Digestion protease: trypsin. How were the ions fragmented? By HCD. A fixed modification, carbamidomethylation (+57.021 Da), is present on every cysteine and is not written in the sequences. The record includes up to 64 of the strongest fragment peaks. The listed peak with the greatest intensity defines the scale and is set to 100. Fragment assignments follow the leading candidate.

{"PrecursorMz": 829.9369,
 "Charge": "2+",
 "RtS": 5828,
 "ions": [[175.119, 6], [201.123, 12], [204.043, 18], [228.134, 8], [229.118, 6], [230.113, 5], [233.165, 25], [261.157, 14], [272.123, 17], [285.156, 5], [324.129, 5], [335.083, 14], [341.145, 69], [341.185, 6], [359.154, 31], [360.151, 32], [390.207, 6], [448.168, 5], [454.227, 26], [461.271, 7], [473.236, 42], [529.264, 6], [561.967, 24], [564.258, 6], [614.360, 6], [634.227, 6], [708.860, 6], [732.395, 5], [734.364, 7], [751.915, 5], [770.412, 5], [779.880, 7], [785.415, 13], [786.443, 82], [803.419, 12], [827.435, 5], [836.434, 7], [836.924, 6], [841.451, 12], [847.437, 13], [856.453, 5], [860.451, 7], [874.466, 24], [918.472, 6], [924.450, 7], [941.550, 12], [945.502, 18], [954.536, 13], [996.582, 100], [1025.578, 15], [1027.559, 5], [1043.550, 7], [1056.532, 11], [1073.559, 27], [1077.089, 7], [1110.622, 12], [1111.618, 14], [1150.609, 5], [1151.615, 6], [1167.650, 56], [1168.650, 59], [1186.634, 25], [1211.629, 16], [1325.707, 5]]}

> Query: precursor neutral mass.
Mass (neutral) 1657.859 Da, computed as (m/z − 1.00728) × 2.

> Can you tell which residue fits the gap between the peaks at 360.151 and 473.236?
The residue mass of leucine or isoleucine (L/I) is 113.084, which matches the gap of 113.085.

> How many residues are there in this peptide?
Peptide length = 16 residues.

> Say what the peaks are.
261.157 y2 +NK
461.271 y4 +SL
732.395 y7 +AEA
803.419 y8 +A
874.466 y9 +A
945.502 y10 +A
1073.559 y11 +Q
1186.634 y12 +L
360.151 b3 +[Carbamyl]-STQ
473.236 b4 +L
785.415 b7 +LQA
856.453 b8 +A
1056.532 y11-NH3
272.123 int. AAE
285.156 int. AAAA
359.154 int. AEAS

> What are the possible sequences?
[Carbamyl]-STQLLQAAAAEASLNK
Certainty: secure, 99%
Other contenders: none close